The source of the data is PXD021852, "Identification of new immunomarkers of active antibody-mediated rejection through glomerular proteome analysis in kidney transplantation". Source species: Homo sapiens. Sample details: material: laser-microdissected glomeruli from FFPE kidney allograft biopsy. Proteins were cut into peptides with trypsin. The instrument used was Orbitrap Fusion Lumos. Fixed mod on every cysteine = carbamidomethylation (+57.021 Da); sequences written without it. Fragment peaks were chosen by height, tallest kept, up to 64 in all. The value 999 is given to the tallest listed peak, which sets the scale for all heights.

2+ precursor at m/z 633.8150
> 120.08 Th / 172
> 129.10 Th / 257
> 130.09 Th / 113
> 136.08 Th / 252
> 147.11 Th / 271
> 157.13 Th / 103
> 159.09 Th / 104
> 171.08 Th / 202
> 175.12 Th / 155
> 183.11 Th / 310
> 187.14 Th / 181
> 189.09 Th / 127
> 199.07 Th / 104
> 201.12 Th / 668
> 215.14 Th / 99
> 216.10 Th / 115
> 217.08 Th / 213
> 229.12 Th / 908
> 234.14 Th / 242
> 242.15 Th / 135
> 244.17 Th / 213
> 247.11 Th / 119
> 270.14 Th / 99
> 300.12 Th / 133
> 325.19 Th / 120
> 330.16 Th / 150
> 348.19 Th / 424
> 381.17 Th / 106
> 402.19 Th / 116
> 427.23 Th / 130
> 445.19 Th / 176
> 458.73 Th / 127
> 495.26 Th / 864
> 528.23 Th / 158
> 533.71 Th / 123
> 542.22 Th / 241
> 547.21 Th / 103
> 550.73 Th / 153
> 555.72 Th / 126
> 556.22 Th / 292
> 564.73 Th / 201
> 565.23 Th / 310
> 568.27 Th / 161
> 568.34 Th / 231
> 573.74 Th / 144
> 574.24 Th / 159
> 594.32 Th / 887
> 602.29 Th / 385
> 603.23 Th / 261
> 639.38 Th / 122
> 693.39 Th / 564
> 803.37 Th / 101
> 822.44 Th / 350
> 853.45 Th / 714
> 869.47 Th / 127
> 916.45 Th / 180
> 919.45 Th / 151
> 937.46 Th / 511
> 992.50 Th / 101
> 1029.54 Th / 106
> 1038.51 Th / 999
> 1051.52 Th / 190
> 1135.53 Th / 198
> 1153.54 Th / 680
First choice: LDTS[Formyl]EVVFNSK
Certainty: high
Chemical formula: C55H87N13O21
Calculated monoisotopic mass: 1265.6139 Da
Share of listed intensity explained: 57%
Cleavages seen: 10 of 10
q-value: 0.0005
Protein: Galectin-7 (LGALS7, P47929)
Location: 55-65
Organism: Homo sapiens
Peak assignments: y1 +K (147.11), y2 +S (234.14), y3 +N (348.19), y4 +F (495.26), y5 +V (594.32), y6 +V (693.39), y7 +E (822.44), y8 +S[Formyl] (937.46), y9 +T (1038.51), y10 +D (1153.54), b2 +LD (229.12), b3 +T (330.16), b4 +S[Formyl] (445.19), b5 +E (574.24), y1-H2O (129.10), y1-NH3 (130.09), y10-H2O (1135.53), y10-H2O(2+) (568.27), b5-H2O (556.22), a2 (201.12), int. DT-CO (189.09), int. DT-H2O (199.07), int. DT (217.08), immonium F (120.08)